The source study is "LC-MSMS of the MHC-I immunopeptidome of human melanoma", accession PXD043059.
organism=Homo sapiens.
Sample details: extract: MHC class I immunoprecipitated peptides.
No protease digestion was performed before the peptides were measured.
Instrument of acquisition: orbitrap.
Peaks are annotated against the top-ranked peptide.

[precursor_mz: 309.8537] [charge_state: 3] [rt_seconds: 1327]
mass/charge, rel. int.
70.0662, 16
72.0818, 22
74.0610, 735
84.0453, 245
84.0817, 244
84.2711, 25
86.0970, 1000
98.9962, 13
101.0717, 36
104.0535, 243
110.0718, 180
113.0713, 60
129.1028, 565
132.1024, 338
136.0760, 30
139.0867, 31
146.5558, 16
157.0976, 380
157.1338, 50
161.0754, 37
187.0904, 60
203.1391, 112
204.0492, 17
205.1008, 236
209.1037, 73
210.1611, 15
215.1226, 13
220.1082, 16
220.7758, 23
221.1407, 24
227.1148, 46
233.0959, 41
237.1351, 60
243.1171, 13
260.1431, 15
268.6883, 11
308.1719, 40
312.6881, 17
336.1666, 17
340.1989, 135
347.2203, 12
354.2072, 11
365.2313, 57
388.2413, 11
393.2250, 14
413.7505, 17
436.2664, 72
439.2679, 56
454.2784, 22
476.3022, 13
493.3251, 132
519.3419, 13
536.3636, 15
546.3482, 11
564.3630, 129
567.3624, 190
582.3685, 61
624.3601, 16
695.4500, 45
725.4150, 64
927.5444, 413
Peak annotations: 86.0970 [imm. L/I]; 74.0610 [a1]; 927.5444 [precursor]; 132.1024 [y1]; 84.0817 [imm. K-17]; 104.0535 [imm. M]; 205.1008 [a2]; 567.3624 [y5]; 110.0718 [imm. H]; 340.1989 [y3]; 493.3251 [KKVH internal]; 203.1391 [y2]; 209.1037 [HA internal]; 436.2664 [KVHA internal]; 725.4150 [b6]; 237.1351 [VH internal]; 365.2313 [KVH internal]; 439.2679 [y4]; 695.4500 [y6]; 233.0959 [b2]; 308.1719 [VHA internal]; 72.0818 [imm. V]; 413.7505 [y7(2+)]; 260.1431 [MK internal]; 388.2413 [MKK internal]; 354.2072 [b6-18(2+)]
Interpretation: TMKKVHAL
Conf.: confident
Elemental formula: C41H74N12O10S | Calculated monoisotopic mass: 926.5372 Da | Error: +2.3 ppm | Intensity explained: 69% | Backbone bonds with an ion: 7 of 7 | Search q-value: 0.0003 | Measured neutral mass: 926.539 Da | Residues the ladder does not order: none